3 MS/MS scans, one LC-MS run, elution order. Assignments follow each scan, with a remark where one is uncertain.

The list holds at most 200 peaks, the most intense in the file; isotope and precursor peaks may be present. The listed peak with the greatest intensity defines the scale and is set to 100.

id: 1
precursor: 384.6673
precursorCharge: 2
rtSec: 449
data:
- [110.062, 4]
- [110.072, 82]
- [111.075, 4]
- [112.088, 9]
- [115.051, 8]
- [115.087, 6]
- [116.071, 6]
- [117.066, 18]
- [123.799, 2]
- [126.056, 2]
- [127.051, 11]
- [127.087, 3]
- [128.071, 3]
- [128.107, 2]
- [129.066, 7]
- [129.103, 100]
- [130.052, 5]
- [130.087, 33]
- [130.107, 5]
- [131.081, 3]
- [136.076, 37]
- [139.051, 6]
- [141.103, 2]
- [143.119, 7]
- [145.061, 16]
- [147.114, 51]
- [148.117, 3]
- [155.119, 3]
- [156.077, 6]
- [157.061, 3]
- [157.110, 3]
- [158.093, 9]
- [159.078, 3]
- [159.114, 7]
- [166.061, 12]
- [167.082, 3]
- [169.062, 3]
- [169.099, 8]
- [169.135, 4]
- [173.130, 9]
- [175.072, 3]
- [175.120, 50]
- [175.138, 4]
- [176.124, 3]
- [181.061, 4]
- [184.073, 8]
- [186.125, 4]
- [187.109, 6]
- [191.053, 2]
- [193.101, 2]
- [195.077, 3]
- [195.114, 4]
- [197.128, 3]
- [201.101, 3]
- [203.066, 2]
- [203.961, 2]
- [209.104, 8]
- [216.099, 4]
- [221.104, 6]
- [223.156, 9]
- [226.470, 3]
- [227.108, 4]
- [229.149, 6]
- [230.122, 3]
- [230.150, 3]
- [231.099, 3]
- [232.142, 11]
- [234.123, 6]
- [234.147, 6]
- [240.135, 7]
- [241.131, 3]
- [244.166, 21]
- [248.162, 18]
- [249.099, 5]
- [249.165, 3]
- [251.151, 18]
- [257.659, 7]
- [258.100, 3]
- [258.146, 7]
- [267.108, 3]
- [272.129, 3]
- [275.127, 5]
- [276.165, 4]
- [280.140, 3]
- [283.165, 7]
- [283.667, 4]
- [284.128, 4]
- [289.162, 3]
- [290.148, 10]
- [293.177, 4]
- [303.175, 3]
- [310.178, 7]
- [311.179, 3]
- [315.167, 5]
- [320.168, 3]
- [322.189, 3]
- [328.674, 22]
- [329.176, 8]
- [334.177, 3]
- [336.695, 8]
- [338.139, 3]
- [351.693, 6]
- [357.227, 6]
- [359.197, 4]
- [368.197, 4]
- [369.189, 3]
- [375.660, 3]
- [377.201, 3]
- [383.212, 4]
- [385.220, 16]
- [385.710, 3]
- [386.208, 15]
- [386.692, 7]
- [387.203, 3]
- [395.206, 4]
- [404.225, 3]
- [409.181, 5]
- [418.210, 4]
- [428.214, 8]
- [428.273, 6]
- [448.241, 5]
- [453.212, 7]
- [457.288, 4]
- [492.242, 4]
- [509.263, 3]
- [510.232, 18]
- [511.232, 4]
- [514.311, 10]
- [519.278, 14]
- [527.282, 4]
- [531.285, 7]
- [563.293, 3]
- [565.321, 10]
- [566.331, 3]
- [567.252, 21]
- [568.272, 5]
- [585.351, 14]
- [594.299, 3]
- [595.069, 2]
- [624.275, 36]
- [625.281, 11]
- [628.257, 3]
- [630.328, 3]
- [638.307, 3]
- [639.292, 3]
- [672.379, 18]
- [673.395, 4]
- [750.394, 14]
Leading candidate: GSGGGYDR
Reliability: 0.90
Mods: none | Chemical formula: C30H45N11O13 | Calculated monoisotopic mass: 767.3198 Da | Error: +0.3 ppm | Share of listed intensity explained: 23% | Precursor neutral mass: 767.320 Da | Residues whose order the peaks leave open: G1-S2
Identified fragments:
175.120,y1
290.148,y2
453.212,y3
510.232,y4
567.252,y5
284.128,y5++
624.275,y6
145.061,b2
157.110,y1-H2O
158.093,y1-NH3
275.127,y5-H2O++
127.051,b2-H2O
184.073,b3-H2O
117.066,a2
375.660,prec-H2O++
112.088,imm R-NH3
136.076,imm Y
176.124,y1 13C
511.232,y4 13C
625.281,y6 13C

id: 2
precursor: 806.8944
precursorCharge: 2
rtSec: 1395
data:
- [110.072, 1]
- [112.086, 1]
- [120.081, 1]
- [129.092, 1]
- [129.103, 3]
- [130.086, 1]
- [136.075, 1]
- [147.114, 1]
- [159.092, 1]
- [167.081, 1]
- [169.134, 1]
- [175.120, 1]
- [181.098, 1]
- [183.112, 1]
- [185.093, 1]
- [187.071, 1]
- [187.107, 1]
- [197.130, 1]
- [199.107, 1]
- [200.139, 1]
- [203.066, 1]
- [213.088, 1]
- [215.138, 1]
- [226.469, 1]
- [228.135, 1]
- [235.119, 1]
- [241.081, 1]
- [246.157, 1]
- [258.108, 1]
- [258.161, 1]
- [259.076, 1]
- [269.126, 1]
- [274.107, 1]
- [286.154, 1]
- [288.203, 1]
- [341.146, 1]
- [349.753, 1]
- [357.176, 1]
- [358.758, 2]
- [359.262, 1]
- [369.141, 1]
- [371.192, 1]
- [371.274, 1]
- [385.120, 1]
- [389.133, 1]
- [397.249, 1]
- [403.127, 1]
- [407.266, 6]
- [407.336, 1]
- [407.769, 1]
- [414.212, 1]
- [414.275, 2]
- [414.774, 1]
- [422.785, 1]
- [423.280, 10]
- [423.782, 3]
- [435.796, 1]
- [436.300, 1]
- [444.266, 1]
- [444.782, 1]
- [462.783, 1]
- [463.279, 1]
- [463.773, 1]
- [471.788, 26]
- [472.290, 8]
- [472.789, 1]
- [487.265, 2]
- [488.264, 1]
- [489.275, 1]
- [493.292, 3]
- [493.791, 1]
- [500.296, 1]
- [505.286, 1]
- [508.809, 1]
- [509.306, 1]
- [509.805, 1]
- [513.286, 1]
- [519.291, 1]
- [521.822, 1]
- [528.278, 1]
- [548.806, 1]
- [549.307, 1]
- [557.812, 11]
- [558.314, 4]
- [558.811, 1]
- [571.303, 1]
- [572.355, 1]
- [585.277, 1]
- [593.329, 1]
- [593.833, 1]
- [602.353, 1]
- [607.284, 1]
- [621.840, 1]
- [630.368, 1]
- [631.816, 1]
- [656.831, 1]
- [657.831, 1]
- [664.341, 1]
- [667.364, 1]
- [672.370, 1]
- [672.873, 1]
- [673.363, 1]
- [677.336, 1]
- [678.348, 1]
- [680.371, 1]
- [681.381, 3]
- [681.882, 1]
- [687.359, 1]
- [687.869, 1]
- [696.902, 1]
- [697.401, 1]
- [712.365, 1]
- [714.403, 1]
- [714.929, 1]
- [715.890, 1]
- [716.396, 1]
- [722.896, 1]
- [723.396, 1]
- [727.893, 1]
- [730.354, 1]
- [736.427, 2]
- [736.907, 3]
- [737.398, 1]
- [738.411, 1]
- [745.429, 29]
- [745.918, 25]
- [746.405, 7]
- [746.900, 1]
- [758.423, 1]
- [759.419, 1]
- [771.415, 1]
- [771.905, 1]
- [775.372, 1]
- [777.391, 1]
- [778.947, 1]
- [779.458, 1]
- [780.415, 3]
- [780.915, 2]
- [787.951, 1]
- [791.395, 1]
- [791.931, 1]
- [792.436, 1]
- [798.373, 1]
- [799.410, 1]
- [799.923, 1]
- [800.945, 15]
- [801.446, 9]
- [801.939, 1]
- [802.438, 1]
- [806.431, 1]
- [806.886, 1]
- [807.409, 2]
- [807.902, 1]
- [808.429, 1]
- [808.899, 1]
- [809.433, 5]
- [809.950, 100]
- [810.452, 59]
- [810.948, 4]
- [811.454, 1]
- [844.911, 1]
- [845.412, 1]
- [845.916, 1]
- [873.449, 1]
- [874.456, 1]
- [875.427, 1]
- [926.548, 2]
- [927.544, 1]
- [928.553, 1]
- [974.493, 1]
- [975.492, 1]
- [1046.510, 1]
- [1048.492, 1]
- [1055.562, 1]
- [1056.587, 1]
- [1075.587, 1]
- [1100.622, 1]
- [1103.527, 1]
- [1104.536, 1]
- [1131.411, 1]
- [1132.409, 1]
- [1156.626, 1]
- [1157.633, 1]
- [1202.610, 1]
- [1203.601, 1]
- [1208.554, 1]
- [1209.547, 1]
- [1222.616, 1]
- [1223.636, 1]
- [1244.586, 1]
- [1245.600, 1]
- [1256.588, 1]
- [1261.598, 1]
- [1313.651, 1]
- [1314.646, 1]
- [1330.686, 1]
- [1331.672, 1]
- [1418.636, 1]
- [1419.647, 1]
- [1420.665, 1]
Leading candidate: none found
Precursor neutral mass: 1611.774 Da

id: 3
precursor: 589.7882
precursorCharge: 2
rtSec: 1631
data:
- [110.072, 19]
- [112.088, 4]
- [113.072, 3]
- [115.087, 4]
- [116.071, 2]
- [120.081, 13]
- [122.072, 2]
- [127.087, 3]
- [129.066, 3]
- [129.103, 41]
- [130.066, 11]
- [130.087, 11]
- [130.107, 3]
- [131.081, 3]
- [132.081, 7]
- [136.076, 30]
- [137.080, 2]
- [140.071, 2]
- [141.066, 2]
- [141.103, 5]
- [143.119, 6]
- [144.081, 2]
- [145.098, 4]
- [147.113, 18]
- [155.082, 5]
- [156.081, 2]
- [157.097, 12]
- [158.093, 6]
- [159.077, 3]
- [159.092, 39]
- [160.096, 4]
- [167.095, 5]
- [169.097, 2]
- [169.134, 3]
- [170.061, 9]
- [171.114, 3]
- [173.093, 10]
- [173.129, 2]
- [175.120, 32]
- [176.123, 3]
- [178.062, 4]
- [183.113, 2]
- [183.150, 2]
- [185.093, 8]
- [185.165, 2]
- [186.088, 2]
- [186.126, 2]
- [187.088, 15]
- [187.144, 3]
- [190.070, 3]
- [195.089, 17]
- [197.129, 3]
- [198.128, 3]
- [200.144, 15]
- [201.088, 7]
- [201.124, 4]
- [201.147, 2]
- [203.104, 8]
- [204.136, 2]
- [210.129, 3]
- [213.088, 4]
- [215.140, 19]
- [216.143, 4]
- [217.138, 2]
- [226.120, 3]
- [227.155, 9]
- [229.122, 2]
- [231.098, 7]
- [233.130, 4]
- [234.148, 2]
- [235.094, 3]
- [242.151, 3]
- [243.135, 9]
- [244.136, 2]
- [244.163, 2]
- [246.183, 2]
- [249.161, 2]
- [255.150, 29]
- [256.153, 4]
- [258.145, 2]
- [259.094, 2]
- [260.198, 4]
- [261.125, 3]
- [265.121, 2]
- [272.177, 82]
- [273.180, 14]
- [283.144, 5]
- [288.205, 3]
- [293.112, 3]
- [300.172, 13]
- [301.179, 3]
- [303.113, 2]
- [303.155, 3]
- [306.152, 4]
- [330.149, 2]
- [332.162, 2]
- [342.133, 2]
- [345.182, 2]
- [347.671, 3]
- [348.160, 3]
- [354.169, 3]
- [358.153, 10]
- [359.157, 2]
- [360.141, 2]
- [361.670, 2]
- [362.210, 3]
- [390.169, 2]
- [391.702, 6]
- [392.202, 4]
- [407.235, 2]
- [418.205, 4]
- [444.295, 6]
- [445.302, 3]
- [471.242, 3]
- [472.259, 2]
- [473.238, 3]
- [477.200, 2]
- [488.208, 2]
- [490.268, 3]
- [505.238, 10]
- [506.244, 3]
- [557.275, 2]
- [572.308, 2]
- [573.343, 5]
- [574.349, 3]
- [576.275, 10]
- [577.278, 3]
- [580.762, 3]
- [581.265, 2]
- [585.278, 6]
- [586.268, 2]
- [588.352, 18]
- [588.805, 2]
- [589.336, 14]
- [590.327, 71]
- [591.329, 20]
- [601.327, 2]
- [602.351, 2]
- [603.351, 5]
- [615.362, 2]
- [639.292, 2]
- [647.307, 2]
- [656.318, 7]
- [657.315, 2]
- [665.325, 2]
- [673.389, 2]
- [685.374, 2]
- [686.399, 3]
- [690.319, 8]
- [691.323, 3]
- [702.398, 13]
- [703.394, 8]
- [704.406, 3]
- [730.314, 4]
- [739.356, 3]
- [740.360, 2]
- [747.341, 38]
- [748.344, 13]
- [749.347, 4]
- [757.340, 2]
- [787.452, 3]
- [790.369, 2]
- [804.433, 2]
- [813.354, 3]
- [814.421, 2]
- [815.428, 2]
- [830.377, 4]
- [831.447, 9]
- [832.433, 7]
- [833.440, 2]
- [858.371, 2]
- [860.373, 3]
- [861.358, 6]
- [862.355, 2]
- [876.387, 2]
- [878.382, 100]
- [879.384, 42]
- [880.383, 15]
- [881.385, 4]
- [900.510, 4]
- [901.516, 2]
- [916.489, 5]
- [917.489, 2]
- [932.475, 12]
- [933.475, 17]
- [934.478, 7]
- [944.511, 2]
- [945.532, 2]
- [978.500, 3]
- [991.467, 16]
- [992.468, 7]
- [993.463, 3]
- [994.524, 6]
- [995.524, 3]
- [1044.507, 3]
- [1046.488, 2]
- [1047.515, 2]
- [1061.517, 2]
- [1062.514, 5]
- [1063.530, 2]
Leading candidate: unidentified
Precursor neutral mass: 1177.562 Da
Seems to contain ions of: WIMGNASGGER, 2+, precursor 589.28. Ions: y1 175.120, b2 300.172, y4 418.205, y5 505.238, y6 576.275, y7 690.319, y8 747.341, y9 878.382, y10 991.467

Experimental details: Digestion of the proteins employed trypsin. The data were collected using HCD fragmentation.